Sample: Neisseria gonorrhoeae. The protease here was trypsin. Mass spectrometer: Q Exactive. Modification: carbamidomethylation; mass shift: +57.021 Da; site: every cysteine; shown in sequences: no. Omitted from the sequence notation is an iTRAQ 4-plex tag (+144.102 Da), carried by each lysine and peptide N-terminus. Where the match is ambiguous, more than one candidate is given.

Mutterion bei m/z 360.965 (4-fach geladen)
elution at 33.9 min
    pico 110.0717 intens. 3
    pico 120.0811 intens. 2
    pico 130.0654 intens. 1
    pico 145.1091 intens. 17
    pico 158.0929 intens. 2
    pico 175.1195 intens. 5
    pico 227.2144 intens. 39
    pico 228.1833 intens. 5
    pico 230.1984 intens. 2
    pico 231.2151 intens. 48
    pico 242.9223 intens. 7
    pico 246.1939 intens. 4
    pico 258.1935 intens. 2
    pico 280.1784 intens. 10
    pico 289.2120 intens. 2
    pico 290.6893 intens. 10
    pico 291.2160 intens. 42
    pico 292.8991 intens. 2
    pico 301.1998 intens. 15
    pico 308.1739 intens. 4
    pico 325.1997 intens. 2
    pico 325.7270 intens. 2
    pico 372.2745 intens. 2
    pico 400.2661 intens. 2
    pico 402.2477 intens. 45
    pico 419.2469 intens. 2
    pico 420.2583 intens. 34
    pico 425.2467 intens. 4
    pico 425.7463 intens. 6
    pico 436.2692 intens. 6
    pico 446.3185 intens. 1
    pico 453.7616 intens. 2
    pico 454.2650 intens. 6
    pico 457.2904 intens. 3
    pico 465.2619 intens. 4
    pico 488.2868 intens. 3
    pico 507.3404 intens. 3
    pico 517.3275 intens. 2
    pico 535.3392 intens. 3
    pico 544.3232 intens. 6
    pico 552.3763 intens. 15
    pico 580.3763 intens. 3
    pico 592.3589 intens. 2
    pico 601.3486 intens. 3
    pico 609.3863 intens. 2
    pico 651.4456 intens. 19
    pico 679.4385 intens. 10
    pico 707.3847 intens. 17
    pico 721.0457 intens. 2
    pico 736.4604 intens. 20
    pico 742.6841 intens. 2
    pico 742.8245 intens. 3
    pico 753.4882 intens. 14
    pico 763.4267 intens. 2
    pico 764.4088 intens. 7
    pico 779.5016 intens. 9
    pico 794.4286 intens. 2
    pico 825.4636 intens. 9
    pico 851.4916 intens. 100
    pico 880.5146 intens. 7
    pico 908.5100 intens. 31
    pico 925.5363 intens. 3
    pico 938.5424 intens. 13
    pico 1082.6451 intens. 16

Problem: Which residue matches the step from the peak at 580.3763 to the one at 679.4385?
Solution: Subtraction gives 99.0622, which matches the residue mass of valine (V) (99.0684).

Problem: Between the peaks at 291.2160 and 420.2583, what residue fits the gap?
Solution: The residue mass of glutamate (E) is 129.0426, which matches the gap of 129.0423.

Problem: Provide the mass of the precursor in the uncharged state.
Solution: 1439.831 Da, which is the difference m/z − 1.00728 multiplied by 4.

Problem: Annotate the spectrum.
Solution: 851.4916 (b5) | 402.2477 (y2-H2O) | 291.2160 (y1) | 420.2583 (y2) | 908.5100 (b6) | 736.4604 (b4) | 651.4456 (a3) | 145.1091 (whole tag) | 552.3763 (a2) | 280.1784 (a1) | 679.4385 (b3) | 290.6893 (b2++) | 880.5146 (a6) | 544.3232 (int KVGD) | 308.1739 (b1) | 580.3763 (b2) | 372.2745 (int KV)

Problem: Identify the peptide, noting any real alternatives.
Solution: YKVGDGIEK, 99%

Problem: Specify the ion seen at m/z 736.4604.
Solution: m/z 736.4604 is labelled b4, which refers to the first 4 residues (YKVG), charge 1+.

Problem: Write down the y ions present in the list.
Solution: y1 and y2.

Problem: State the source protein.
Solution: Elongation factor Ts (tsf, Q5F5F4), residues 261 to 269.

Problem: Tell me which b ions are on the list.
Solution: b1, b2, b3, b4, b5 and b6.